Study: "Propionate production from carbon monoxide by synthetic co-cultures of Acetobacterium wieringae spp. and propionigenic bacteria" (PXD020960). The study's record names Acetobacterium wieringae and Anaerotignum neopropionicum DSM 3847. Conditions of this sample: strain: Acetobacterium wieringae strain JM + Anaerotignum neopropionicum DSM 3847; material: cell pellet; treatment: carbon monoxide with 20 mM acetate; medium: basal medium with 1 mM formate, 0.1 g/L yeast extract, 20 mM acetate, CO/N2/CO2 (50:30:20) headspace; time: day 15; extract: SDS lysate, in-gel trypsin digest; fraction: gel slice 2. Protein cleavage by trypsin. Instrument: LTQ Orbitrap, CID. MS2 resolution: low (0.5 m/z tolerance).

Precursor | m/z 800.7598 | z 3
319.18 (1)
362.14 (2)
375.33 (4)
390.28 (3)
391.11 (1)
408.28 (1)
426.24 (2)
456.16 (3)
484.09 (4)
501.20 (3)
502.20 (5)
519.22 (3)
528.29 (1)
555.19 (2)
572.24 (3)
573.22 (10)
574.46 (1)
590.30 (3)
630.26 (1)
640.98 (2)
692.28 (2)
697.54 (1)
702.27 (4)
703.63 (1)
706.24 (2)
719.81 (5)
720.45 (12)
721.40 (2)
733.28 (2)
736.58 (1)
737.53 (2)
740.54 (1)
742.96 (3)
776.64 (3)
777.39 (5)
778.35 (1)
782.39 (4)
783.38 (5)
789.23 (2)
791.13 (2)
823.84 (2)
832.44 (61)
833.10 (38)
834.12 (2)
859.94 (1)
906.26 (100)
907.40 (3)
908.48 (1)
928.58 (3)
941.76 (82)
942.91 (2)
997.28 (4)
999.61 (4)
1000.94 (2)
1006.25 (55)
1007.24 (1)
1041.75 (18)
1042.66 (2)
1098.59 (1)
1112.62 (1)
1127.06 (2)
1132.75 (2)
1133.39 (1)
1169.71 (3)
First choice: FGNAEAFGPVLQGIAKPVNDLSR, 99%
Calculated mass: 2399.2597 Da; Cleavages seen: 9 of 22; Source protein: Phosphate acetyltransferase (pta, A0A136WB98); Taxon: Anaerotignum neopropionicum; Measured neutral mass: 2399.258 Da
Interpreted peaks:
319.18 (1) (?)
362.14 (2) (?)
375.33 (4) (y(3))
390.28 (3) (b(4))
391.11 (1) (?)
408.28 (1) (?)
426.24 (2) (?)
456.16 (3) (?)
484.09 (4) (?)
501.20 (3) (b(5)-18)
502.20 (5) (b(5)-17)
519.22 (3) (b(5))
528.29 (1) (?)
555.19 (2) (?)
572.24 (3) (b(6)-18)
573.22 (10) (b(6)-17)
574.46 (1) (?)
590.30 (3) (b(6))
630.26 (1) (?)
640.98 (2) (?)
692.28 (2) (?)
697.54 (1) (?)
702.27 (4) (?)
703.63 (1) (?)
706.24 (2) (?)
719.81 (5) (?)
720.45 (12) (b(7)-17)
721.40 (2) (b(7)-17 iso1)
733.28 (2) (?)
736.58 (1) (?)
737.53 (2) (?)
740.54 (1) (?)
742.96 (3) (?)
776.64 (3) (?)
777.39 (5) (b(8)-17)
778.35 (1) (b(8)-17 iso1)
782.39 (4) (y(7)-18)
783.38 (5) (?)
789.23 (2) (?)
791.13 (2) (?)
823.84 (2) (?)
832.44 (61) (y(16)^2+)
833.10 (38) (?)
834.12 (2) (?)
859.94 (1) (?)
906.26 (100) (y(17)^2+)
907.40 (3) (?)
908.48 (1) (?)
928.58 (3) (y(8))
941.76 (82) (y(18)^2+)
942.91 (2) (?)
997.28 (4) (?)
999.61 (4) (y(9))
1000.94 (2) (?)
1006.25 (55) (y(19)^2+)
1007.24 (1) (?)
1041.75 (18) (y(20)^2+)
1042.66 (2) (?)
1098.59 (1) (?)
1112.62 (1) (?)
1127.06 (2) (?)
1132.75 (2) (?)
1133.39 (1) (?)
1169.71 (3) (y(11))